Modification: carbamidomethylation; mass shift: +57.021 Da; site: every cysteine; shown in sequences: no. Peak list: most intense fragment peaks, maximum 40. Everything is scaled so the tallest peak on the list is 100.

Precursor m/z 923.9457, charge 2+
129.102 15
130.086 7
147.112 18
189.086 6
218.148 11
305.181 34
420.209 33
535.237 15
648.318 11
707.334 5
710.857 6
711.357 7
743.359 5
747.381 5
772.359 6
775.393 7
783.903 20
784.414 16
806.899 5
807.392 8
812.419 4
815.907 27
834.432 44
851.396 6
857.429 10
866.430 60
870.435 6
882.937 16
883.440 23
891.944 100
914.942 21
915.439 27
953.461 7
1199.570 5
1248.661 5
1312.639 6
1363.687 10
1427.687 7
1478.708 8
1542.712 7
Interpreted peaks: 129.102: y1-H2O, 130.086: y1-NH3, 147.112: y1, 189.086: a2, 218.148: y2, 305.181: y3, 420.209: y4, 535.237: y5, 648.318: y6, 747.381: y7, 783.903: y14-CH4SO++, 806.899: y14-H2O++, 807.392: b7-NH3, 815.907: y14++, 834.432: y15-CH4SO++, 857.429: y15-H2O++, 866.430: y15++, 891.944: prec-CH4SO++, 914.942: prec-H2O++, 915.439: prec-NH3++, 953.461: b8, 1199.570: b10, 1248.661: b11-CH4SO, 1312.639: b11, 1363.687: b12-CH4SO, 1427.687: b12, 1478.708: b13-CH4SO, 1542.712: b13
Sequence: DTPPKREEM[Oxidation]VLDDSAK
Probability: 0.99
Formula: C76H127N21O30S
Precursor error: -0.5 ppm
Explained intensity: 83%
Organism: Mus musculus
Precursor neutral mass: 1845.877 Da
Stretches of unproven order: P3-E8

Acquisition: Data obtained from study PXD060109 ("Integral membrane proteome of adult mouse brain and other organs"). Species of origin: Mus musculus. Conditions of this sample: genotype: wild type; material: skeletal muscle; extract: integral membrane fraction (carbonate-extracted); time: adult. The protein sample was treated with trypsin for digestion.